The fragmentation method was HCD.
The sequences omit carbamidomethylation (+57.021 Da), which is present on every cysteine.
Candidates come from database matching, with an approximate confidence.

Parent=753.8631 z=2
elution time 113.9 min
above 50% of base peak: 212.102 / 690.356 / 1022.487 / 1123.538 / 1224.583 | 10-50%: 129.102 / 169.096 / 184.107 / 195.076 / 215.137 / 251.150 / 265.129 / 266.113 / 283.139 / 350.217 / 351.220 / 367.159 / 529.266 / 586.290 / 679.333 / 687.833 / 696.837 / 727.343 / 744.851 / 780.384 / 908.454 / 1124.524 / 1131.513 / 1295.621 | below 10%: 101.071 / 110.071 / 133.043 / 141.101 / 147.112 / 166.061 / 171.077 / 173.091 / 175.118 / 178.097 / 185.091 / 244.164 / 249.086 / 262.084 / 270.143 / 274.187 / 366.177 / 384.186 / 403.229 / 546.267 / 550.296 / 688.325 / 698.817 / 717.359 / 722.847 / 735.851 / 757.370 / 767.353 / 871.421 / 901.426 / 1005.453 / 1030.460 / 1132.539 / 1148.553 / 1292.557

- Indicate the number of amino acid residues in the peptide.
  The peptide is 13 residues long.

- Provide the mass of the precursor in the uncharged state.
  First m/z − 1.00728, then × 2: 1505.712 Da.

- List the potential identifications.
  {"NPATTNQTEFERV": "99%"}

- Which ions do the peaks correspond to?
  101.07 (immonium Q) | 141.10 (PA-CO internal) | 169.10 (PA internal) | 173.09 (AT internal) | 184.11 (a2) | 195.08 (b2-NH3) | 212.10 (b2) | 265.13 (b3-H2O) | 266.11 (b3-NH3) | 270.14 (PAT internal) | 274.19 (y2) | 283.14 (b3) | 366.18 (b4-H2O) | 367.16 (b4-NH3) | 384.19 (b4) | 403.23 (y3) | 550.30 (y4) | 679.33 (y5) | 687.83 (y12-H2O²⁺) | 688.33 (y12-NH3²⁺) | 696.84 (y12²⁺) | 727.34 (b7) | 744.85 (precursor-H2O²⁺) | 780.38 (y6) | 908.45 (y7) | 1005.45 (y8-NH3) | 1022.49 (y8) | 1123.54 (y9) | 1224.58 (y10) | 1295.62 (y11)

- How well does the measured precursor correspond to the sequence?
  The calculated m/z equals 753.8628; accordingly, the error equals +0.4 ppm.

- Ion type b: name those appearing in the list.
  b2, b3, b4 and b7.

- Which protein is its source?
  Cyclin-dependent kinase 9 (CDK9, P50750), residues 359 to 371.